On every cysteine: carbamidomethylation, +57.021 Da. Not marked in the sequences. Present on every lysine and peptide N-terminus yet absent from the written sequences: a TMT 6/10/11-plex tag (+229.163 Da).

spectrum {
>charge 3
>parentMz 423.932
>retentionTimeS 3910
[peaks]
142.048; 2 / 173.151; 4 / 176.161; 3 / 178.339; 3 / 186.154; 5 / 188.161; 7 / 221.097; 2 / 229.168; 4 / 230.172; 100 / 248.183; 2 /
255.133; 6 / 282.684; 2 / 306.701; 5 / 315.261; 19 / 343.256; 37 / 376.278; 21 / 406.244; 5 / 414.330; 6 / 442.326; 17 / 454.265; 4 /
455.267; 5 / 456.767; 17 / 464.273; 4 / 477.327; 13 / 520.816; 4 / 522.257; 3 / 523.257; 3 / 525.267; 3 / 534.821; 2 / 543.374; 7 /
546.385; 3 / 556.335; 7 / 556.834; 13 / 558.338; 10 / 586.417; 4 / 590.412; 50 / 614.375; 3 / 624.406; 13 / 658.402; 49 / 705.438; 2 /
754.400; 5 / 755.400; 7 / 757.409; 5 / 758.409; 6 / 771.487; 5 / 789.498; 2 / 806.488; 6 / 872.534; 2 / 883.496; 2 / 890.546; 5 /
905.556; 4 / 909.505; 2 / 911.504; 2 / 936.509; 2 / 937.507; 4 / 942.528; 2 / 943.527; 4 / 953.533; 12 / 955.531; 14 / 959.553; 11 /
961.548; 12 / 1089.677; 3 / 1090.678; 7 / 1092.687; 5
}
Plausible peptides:
- IVTSTYK 75%
Matched peaks: y1 376.278; y6^2 464.273; b1 343.256; b2 442.326; b3 543.374; y6-18^2 455.267; a1 315.261; a2 414.330; intact tag 230.172

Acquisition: The study's record names Homo sapiens and Rattus norvegicus. Proteins were digested with trypsin. The mass spectrometer used was Orbitrap Fusion Lumos, with HCD as the fragmentation method.